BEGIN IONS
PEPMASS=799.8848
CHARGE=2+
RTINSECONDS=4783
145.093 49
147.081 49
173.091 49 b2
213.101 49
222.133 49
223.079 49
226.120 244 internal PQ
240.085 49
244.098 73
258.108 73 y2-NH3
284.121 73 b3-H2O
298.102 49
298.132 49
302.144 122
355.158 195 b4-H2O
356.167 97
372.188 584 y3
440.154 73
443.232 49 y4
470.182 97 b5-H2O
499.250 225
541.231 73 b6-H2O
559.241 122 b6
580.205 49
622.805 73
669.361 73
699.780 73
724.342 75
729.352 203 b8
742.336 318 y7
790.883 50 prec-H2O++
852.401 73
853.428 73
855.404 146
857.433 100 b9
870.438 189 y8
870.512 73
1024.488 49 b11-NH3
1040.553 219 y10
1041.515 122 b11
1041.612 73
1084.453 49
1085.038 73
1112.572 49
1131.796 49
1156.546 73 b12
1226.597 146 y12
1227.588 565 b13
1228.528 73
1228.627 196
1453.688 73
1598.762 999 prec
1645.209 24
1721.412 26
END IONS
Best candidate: ATEADAGIKPSDAPQQ (very strong, 99%)
Mods: none
Chemical formula: C66H107N19O27
Mass error: -2.1 ppm
Backbone bonds with an ion: 8 of 15
Precursor neutral mass: 1597.755 Da

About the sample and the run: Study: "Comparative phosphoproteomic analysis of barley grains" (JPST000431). Conditions of this sample: organism: Hordeum vulgare; material: seed embryo; extract: phosphopeptide enrichment (HAMMOC). Digest: trypsin. Spectra were acquired on TripleTOF 5600.